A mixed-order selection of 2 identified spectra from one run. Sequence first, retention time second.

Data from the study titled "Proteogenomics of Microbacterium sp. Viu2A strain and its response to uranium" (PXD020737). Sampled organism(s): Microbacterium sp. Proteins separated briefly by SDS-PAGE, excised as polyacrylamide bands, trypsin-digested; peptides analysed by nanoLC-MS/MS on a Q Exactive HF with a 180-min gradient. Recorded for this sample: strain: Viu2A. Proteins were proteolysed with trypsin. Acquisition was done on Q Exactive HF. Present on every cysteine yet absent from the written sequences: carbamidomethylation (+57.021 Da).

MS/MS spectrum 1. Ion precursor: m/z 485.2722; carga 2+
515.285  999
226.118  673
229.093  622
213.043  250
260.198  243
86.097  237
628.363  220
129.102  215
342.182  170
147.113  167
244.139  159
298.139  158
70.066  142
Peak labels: y1 +K 147.113; y5 515.285; y6 +I 628.363; b2 +NN 229.093; b3 +I 342.182; y1-H2O 129.102; internal PAE 298.139; immonium P 70.066; immonium L/I 86.097
Possible sequences:
- NNIIPAEAK - 99%
RT (min): 34.5

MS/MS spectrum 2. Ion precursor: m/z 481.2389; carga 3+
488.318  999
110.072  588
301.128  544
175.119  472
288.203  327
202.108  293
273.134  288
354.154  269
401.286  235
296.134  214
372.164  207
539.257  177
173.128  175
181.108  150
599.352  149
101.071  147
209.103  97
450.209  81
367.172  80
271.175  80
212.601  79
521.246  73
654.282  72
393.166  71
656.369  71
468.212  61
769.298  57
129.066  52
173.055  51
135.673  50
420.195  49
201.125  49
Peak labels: y1 +R 175.119; y2 +L 288.203; y3 +I 401.286; y4 +S 488.318; b3 +TGH 296.134; b4 +A 367.172; b6 +TA 539.257; b7 +D 654.282; y2-NH3 271.175; y5-NH3 599.352; y6-NH3 656.369; b5-H2O 450.209; b6-H2O 521.246; internal DG 173.055; internal SI-CO 173.128; internal HA-CO 181.108; internal SI 201.125; internal HA 209.103; immonium Q 101.071; immonium H 110.072
Possible sequences:
- TGHATADDGQSILR - 99%
RT (min): 27.4